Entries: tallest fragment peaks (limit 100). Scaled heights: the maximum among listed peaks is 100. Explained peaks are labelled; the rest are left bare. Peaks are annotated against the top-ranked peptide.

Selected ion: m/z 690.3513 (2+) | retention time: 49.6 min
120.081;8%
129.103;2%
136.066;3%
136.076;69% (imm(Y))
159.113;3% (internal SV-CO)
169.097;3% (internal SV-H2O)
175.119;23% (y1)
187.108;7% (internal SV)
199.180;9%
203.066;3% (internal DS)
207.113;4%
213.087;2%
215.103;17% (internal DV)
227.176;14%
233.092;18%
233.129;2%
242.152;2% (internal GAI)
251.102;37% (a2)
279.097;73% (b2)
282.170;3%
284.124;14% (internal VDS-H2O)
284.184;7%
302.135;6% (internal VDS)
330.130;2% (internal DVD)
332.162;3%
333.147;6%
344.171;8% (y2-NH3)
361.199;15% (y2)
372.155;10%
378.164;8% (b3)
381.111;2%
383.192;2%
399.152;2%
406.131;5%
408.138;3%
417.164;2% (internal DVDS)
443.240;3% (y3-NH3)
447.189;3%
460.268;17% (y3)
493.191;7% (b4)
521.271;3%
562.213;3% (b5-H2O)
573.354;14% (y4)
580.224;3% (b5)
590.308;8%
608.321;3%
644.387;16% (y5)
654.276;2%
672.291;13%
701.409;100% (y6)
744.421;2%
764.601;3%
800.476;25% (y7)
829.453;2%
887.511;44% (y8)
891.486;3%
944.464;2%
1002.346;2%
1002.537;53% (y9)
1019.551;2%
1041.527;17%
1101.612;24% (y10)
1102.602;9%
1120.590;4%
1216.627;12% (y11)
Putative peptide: YDVDSVGAIVWR [99%]
Mods: none
Molecular formula: C63H94N16O19
Cleavages seen: 11 of 11
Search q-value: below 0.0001
Source protein: Penicillin acylase family protein (MXAN_2906, Q1D8A6)
Observed mass: 1378.688 Da
Order not shown by the fragments: none

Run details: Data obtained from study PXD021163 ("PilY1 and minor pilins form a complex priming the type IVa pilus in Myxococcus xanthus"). Source organism: Myxococcus xanthus DK 1622. The sample: strain: DK1622 derivative. The peptides come from proteins digested with trypsin. Data were collected on Q Exactive.